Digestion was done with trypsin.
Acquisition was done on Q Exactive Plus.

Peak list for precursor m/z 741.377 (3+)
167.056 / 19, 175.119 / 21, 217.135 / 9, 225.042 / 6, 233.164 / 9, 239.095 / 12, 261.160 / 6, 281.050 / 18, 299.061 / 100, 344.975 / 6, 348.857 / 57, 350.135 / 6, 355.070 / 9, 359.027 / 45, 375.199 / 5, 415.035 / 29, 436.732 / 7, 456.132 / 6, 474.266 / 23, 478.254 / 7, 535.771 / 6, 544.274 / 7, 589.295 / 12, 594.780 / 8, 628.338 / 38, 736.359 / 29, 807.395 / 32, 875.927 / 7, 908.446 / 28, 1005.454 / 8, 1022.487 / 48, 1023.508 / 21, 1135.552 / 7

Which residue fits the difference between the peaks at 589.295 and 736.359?
The residue matching the gap of 147.064 is phenylalanine (F), residue mass 147.068.

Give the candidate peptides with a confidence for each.
LRKDDPFTNLNTAFDVAER
Certainty: 0.99
Not ruled out: -

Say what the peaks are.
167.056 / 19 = ?, 175.119 / 21 = y1, 217.135 / 9 = ?, 225.042 / 6 = ?, 233.164 / 9 = ?, 239.095 / 12 = ?, 261.160 / 6 = ?, 281.050 / 18 = ?, 299.061 / 100 = ?, 344.975 / 6 = ?, 348.857 / 57 = ?, 350.135 / 6 = ?, 355.070 / 9 = ?, 359.027 / 45 = ?, 375.199 / 5 = y3, 415.035 / 29 = ?, 436.732 / 7 = b7(2+), 456.132 / 6 = ?, 474.266 / 23 = y4, 478.254 / 7 = b8-18(2+), 535.771 / 6 = b9-17(2+), 544.274 / 7 = b9(2+), 589.295 / 12 = y5, 594.780 / 8 = ?, 628.338 / 38 = b5, 736.359 / 29 = y6, 807.395 / 32 = y7, 875.927 / 7 = ?, 908.446 / 28 = y8, 1005.454 / 8 = y9-17, 1022.487 / 48 = y9, 1023.508 / 21 = ?, 1135.552 / 7 = ?

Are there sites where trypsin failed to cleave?
Missed cleavage count: 2; located after R2 and K3.